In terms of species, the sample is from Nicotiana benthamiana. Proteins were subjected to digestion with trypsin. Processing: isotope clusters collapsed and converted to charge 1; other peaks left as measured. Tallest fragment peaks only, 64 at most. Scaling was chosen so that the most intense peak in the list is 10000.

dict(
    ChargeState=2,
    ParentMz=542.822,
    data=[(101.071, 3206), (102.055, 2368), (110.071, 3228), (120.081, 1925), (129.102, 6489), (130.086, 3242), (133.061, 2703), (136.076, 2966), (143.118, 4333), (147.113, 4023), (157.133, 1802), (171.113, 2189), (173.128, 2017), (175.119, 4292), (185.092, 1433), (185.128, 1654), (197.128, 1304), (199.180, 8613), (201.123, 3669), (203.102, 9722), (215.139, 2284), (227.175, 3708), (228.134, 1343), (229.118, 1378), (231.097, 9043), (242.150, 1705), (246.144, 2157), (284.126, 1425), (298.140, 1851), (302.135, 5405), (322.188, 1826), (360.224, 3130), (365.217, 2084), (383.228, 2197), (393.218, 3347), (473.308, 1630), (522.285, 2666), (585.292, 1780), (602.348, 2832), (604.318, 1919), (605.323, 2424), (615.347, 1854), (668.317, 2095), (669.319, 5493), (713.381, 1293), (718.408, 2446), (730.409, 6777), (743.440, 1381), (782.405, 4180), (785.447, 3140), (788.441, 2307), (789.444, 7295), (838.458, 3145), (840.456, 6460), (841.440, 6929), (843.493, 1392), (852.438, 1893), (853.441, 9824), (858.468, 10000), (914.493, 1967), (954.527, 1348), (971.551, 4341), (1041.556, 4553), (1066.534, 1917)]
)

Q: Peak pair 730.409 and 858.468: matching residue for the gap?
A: The gap comes to 128.059. The residue that fits is glutamine (Q), residue mass 128.059.

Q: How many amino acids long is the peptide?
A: It has 10 residues.

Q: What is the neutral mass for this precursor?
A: M = (m/z − 1.00728) × 2 = 1083.629 Da.

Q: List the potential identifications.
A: ILQQEIGGVK
Est. probability: 99%

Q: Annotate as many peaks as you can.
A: 147.113 y1, 360.224 y4, 473.308 y5, 602.348 y6, 730.409 y7, 858.468 y8, 971.551 y9, 227.175 b2, 129.102 y1-H2O, 130.086 y1-NH3, 713.381 y7-NH3, 840.456 y8-H2O, 841.440 y8-NH3, 954.527 y9-NH3, 199.180 a2, 228.134 int IGG, 101.071 Imm-Q, 102.055 Imm-E

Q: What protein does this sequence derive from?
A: Eukaryotic translation initiation factor 3 subunit I (LOC104227179, A0A1U7WTV6, Nicotiana sylvestris), residues 281 to 290; number of other genes with the same peptide: 1.